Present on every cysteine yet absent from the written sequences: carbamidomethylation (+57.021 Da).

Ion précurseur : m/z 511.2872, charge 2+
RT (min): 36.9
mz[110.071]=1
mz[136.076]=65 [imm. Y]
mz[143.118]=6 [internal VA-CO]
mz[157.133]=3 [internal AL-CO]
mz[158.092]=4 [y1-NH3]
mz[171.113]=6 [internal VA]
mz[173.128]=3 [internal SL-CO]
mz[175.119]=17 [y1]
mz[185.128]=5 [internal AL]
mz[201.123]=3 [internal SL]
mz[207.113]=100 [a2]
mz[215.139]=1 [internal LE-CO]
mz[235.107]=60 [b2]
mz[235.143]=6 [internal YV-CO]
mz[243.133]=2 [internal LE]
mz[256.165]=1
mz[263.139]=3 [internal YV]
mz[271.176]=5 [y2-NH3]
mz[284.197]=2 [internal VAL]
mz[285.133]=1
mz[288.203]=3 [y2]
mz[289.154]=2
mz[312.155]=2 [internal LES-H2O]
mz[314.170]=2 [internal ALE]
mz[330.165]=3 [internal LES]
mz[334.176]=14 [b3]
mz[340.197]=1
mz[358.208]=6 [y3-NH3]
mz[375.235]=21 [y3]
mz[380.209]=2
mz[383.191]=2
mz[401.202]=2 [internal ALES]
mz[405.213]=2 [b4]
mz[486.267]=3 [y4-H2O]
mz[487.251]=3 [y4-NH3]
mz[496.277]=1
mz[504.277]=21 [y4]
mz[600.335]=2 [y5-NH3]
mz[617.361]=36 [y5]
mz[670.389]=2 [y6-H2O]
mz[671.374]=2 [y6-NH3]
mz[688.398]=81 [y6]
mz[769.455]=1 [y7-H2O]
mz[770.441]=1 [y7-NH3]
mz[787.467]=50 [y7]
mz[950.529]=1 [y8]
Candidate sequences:
- AYVALESLR (very high, 99%)
Mods: none
Elemental formula: C46H76N12O14
Precursor error: -0.5 ppm
Matched intensity: 98%
Cleavages seen: 8 of 8
Observed mass: 1020.560 Da

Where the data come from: Sample conditions: run type: standard. MS/MS fragmentation: HCD. Origin: chemical peptide synthesis.